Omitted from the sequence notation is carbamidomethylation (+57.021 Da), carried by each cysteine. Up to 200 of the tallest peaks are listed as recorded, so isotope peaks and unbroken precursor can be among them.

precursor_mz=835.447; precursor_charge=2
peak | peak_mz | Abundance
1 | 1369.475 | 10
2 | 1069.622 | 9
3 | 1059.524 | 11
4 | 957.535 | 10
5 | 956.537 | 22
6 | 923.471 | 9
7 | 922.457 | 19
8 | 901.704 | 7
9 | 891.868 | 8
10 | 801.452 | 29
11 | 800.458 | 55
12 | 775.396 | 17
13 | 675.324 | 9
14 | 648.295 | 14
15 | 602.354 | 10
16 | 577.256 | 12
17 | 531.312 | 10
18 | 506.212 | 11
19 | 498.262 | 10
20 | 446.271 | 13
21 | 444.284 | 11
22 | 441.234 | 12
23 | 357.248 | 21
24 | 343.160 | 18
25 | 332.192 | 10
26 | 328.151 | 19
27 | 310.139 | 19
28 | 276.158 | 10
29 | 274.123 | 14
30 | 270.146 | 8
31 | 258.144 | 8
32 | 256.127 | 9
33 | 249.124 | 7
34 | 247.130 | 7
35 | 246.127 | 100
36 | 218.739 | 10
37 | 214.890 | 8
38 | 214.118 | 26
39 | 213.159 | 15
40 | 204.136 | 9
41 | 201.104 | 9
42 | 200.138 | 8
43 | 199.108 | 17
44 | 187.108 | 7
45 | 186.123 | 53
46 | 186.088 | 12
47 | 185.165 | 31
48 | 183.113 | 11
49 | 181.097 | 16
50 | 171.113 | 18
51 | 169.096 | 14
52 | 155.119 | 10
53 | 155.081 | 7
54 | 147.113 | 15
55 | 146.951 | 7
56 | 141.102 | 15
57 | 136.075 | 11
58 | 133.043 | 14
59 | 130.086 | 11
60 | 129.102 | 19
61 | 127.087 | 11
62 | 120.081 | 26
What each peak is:
y1 +K 147.11
y3 +PL 357.25
y4 +S 444.28
y5 +S 531.31
y6 +A 602.35
y8 +PT 800.46
y10 +GV 956.54
y11 +L 1069.62
b2 +CL 274.12
y1-18 129.10
y1-17 130.09
a1 133.04
a2 246.13
internal-PTA 270.15
internal-PTE-18 310.14
internal-PTE 328.15
internal-ASSP 343.16
internal-LPTE 441.23
a2 iso1 247.13
y10 iso1 957.54
Candidate sequences: {"CLPTELGVPTASSPLK": 0.99}
Mods: only the fixed ones; Molecular formula: C73H124N18O24S; Monoisotopic mass: 1668.8757 Da; Intensity explained: 41%; Cleavages seen: 9 of 15; From protein: Arginine repressor (argR, B4F2A0); Taxon: Proteus mirabilis; Observed mass: 1668.879 Da; Order taken from the database: C1-L2, P3-E5, G7-V8, P9-T10, P14-L15

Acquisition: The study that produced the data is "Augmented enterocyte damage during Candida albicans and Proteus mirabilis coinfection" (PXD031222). Species listed for the study: Candida albicans and Proteus mirabilis HI4320. Sample conditions: strain: HI4320; medium: KBM cell culture medium; treatment: none (unconditioned medium); time: 5 h. The proteins had been digested by trypsin. Note that the instrument was Q Exactive HF.